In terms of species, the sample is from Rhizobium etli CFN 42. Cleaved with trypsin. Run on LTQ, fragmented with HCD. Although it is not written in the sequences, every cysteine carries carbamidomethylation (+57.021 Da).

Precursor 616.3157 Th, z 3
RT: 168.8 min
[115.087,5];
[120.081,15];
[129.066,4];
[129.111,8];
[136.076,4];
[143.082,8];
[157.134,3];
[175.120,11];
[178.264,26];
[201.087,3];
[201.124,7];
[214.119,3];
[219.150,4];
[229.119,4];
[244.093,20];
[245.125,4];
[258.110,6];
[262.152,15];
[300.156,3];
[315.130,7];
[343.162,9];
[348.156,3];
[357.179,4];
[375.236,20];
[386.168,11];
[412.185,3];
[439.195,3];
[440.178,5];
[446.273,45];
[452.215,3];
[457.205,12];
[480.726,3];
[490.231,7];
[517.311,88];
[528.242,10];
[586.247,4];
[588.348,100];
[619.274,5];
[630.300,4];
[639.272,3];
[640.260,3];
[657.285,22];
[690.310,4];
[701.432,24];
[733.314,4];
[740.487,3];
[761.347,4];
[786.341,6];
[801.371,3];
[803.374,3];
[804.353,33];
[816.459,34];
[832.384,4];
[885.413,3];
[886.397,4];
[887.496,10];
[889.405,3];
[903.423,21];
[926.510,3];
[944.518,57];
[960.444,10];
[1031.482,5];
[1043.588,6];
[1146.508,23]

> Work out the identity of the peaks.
{"y1": 175.120, "y2": 262.152, "y3": 375.236, "y4": 446.273, "y5": 517.311, "y6": 588.348, "y7": 701.432, "y8": 816.459, "y9": 887.496, "y10": 944.518, "y11": 1043.588, "b2": 143.082, "b3": 258.110, "b4": 386.168, "b5": 457.205, "b6": 528.242, "b7": 657.285, "b8": 804.353, "b9": 903.423, "b10": 960.444, "b11": 1031.482, "b12": 1146.508, "y2-NH3": 245.125, "y10-H2O": 926.510, "b5-H2O": 439.195, "b5-NH3": 440.178, "b7-H2O": 639.272, "b7-NH3": 640.260, "b8-H2O": 786.341, "b9-H2O": 885.413, "b9-NH3": 886.397, "a2": 115.087, "int(GA)": 129.066, "int(AE)": 201.087, "int(LS)": 201.124, "int(AAA)": 214.119, "int(DL)": 229.119, "int(DQ)": 244.093, "int(ADL)": 300.156, "int(ADQ)": 315.130, "int(VGAD)": 343.162, "int(AEF)": 348.156, "int(GADL)": 357.179, "immonium F": 120.081}

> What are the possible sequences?
AADQAAEFVGADLAAALSR - 0.99

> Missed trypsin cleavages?
None.